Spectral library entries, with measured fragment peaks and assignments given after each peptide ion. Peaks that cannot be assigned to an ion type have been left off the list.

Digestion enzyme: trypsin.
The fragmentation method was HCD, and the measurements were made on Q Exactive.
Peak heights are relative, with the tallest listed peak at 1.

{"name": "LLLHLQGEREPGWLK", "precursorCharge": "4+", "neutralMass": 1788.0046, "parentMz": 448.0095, "mz_values": [129.1024,130.0864,147.1130,159.0919,199.1807,227.1754,242.1875,260.1974,341.1629,364.2351,483.9261,591.8035,600.3172,656.8545,725.3813,1071.5519], "intensity_values": [1.000,0.858,0.919,0.801,0.872,0.125,0.082,0.322,0.098,0.358,0.393,0.078,0.180,0.381,0.129,0.166], "assignment": ["y1-H2O","y1-NH3","y1","Imm-W","a2","b2","y2-H2O","y2","PGW internal","LLH internal","y12+++","y10-NH3++","y10++","y11++","y12++","y9"]}
ID confidence: high

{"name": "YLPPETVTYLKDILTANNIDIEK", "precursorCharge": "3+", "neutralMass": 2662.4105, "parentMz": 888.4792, "mz_values": [129.1024,130.0864,136.0758,147.1131,195.1130,199.1080,201.1236,215.1393,227.1028,229.0936,229.1186,244.1294,249.1600,258.1450,276.1556,277.1551,310.1400,324.1559,328.1507,343.1605,357.2138,389.2397,401.1775,425.2011,457.2034,504.2669,524.2723,617.3519,625.3193,731.3945,845.4374,873.4723,883.4572,901.4670,916.4737,1017.5218,1130.6072,1243.6920,1358.7186], "intensity_values": [0.536,0.099,1.000,0.147,0.065,0.103,0.163,0.050,0.136,0.071,0.107,0.055,0.621,0.162,0.129,0.149,0.061,0.157,0.104,0.049,0.078,0.136,0.046,0.108,0.063,0.225,0.222,0.077,0.134,0.069,0.131,0.076,0.047,0.173,0.158,0.297,0.169,0.058,0.076], "assignment": ["y1-H2O","y1-NH3","Imm-Y","y1","PP internal","PE-CO internal","TV internal","LT internal","PE internal","NN internal","DI internal","KD internal","a2","y2-H2O","y2","b2","PET-H2O internal","PPE internal","PET internal","NID internal","LKD internal","y3","TANN internal","PPET internal","NNID internal","y4","PPETV internal","y5","PPETVT internal","y6","y7","y15-NH3++","b8-H2O","b8","y8","y9","y10","y11","y12"]}
ID confidence: high